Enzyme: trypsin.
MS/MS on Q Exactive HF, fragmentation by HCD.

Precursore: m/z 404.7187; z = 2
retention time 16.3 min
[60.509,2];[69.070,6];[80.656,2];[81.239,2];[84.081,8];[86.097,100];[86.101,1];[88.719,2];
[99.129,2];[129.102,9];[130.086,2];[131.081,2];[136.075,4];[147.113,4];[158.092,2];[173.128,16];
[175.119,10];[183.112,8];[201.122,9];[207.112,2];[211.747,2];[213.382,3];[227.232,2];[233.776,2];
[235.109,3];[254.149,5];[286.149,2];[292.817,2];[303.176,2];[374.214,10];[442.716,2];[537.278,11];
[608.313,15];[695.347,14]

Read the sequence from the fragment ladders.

Neutral mass 807.423 Da (precursor m/z 404.7187, 2+).

y fragments, read from the C-terminus, starting with one water and one proton (19.018):
y1 175.119: +156.101 = R
y2 303.176: +128.057 = Q
y3 374.214: +71.038 = A
y4 537.278: +163.064 = Y
y5 608.313: +71.035 = A
y6 695.347: +87.034 = S
From the final y ion to the full peptide (MH+): 113.08 = L/I

Match: ISAYAQR, calculated mass 807.424 Da. The masses do not tell L from I, so that choice is not read from the ladders.

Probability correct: 99%
Annotation:
mz,ion
86.097,imm. L/I
173.128,a2
608.313,y5
695.347,y6
537.278,y4
175.119,y1
374.214,y3
201.122,b2
183.112,b2-H2O
254.149,b3-H2O
136.075,imm. Y
235.109,int AY
207.112,int AY-CO
286.149,y2-NH3
158.092,y1-NH3
303.176,y2